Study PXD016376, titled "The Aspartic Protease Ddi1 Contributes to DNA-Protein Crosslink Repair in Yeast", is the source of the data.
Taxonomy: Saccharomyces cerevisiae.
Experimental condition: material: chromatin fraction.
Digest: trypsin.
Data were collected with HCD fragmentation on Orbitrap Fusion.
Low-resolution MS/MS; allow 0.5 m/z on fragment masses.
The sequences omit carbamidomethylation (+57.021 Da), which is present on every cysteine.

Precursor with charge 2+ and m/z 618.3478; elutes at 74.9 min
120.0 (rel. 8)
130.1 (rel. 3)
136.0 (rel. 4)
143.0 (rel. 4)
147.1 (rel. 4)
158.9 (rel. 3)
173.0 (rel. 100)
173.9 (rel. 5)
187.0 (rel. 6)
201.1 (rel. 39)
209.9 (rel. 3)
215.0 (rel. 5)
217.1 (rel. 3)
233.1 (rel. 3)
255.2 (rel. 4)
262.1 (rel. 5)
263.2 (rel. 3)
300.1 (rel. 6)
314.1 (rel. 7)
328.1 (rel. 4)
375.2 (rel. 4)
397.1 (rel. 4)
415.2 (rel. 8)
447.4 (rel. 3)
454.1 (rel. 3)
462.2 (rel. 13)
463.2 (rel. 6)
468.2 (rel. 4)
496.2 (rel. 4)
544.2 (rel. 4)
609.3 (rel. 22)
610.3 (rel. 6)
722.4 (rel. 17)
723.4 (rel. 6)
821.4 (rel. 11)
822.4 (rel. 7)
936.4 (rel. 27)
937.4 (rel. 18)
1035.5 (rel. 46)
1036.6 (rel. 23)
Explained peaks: y1 147.1 | y2 262.1 | y3 375.2 | y4 462.2 | y6 722.4 | y7 821.4 | y8 936.4 | y9 1035.5 | b2 201.1 | b3 300.1 | b4 415.2 | y1-NH3 130.1 | b4-H2O 397.1 | b5-H2O 496.2 | a2 173.0 | imm. F 120.0 | y4 iso1 463.2 | y6 iso1 723.4 | y7 iso1 822.4 | y8 iso1 937.4 | y9 iso1 1036.6
Suggested sequence: SIVDVLFSLDK
P(correct): 0.99
Modifications: none | Share of listed intensity explained: 79% | Backbone bonds with an ion: 8 of 10 | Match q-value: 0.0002 | Protein match: Uncharacterized oxidoreductase YIR035C (YIR035C, P40579) | Residues: 17-27 | Neutral mass: 1234.681 Da | Residues the ladder does not order: S1-I2, L6-F7